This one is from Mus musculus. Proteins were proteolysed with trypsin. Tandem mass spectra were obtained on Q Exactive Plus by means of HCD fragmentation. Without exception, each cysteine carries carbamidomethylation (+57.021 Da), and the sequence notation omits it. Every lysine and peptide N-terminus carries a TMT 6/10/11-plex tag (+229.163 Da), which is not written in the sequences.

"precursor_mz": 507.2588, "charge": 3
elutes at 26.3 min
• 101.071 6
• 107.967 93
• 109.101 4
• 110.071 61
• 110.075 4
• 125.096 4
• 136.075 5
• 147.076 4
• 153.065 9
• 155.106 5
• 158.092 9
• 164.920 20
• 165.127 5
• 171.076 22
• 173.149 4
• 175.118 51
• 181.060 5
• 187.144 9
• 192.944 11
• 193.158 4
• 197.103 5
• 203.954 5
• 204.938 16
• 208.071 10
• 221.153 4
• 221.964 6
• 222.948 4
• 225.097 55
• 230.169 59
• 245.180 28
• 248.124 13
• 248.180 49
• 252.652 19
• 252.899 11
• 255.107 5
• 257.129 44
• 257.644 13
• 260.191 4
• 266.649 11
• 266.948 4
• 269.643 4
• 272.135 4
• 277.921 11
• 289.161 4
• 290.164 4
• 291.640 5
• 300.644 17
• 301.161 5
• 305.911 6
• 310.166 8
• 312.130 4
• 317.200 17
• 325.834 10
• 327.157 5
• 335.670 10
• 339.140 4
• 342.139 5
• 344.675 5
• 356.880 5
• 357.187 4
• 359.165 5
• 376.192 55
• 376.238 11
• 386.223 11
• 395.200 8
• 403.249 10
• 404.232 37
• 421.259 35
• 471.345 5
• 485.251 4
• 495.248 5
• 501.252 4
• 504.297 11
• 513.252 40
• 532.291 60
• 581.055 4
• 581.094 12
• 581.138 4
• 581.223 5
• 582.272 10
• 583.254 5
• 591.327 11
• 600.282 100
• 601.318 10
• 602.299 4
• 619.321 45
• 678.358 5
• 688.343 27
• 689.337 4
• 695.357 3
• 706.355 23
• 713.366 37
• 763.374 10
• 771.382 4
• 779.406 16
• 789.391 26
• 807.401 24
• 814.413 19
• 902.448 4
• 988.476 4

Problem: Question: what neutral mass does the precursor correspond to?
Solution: Taking the proton mass 1.00728 off the m/z and then multiplying by 3 gives 1518.755 Da.

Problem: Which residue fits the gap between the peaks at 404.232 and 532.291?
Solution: The observed gap, 128.059, agrees with the residue mass of glutamine (Q), 128.059.

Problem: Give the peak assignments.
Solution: y1 175.118, y2 289.161, y3 376.192, y4 513.252, y4^2 257.129, y5 600.282, y5^2 300.644, y6 713.366, y6^2 357.187, y7 814.413, y9 988.476, b1 317.200, b2 404.232, b3 532.291, b4 619.321, b5 706.355, b6 807.401, y1-NH3 158.092, y2-NH3 272.135, y3-NH3 359.165, y4-H2O^2 248.124, y5-H2O 582.272, y5-NH3 583.254, y5-H2O^2 291.640, y6-H2O 695.357, b2-H2O 386.223, b5-H2O 688.343, b6-H2O 789.391, a2 376.238, a3 504.297, a4 591.327, a5 678.358, a6 779.406, precursor-H2O^3 501.252, internal SH-CO 197.103, internal SH 225.097, internal SHS 312.130, internal HSN 339.140, imm. Q 101.071, imm. H 110.071, cleaved tag 230.169

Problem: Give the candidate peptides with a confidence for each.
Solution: SSQSSTLSHSNR
Match confidence: 0.99